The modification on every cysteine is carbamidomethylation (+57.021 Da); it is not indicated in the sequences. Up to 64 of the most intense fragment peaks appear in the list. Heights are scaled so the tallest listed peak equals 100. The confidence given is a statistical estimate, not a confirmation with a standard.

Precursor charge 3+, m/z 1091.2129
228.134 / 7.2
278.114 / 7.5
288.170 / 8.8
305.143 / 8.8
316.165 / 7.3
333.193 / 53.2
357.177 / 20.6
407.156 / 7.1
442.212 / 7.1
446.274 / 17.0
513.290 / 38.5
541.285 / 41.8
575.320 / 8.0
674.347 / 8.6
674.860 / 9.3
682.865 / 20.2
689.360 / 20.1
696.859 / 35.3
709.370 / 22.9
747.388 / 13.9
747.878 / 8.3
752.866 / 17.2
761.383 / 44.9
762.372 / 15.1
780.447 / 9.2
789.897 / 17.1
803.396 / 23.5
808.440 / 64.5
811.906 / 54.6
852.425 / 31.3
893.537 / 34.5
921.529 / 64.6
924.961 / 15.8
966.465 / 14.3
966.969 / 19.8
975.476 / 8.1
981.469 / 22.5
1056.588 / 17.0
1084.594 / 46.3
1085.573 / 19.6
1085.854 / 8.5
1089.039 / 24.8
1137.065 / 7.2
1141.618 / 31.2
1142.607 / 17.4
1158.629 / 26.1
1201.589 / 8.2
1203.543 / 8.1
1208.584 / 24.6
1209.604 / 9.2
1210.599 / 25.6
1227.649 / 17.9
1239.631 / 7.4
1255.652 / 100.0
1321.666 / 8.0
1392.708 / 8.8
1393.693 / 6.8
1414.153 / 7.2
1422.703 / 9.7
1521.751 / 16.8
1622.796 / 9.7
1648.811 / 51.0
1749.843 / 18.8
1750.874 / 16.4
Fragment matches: 333.193 (y2), 1648.811 (y13), 852.425 (y6), 1210.599 (b22 2+), 1208.584 (y9), 803.396 (b15-H2O 2+), 981.469 (y7), 357.177 (internal NLE), 689.360 (y5), 966.969 (b18-H2O 2+), 1085.573 (b10), 1749.843 (y14), 1142.607 (b11), 752.866 (b14-H2O 2+), 446.274 (y3), 1422.703 (y11), 1201.589 (b22-H2O 2+), 1321.666 (y10), 575.320 (y4), 1239.631 (b12-NH3), 316.165 (y2-NH3), 1137.065 (b21-H2O 2+), 407.156 (internal EYN), 1393.693 (b13)
Candidates, best first:
- RDGNVPAVIYGNHETPETINLEYNELWK | high, 90%
Modified residues: none; Precursor error: +6.8 ppm; Share of listed intensity explained: 33%; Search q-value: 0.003; Protein: Large ribosomal subunit protein bL25 (rplY, N0B9H4); Neutral mass: 3270.617 Da; Order taken from the database: R1-Y10, N12-H13, P16-E17, N20-L21, W27-K28

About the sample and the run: The sample material stems from Hyphomicrobium sp. MC8b. Sample conditions: strain: MC8b; material: cells; medium: mineral minimal medium; time: exponential phase; genome: PRJEB40967. The protease used was trypsin. Instrument for these spectra: Q Exactive HF.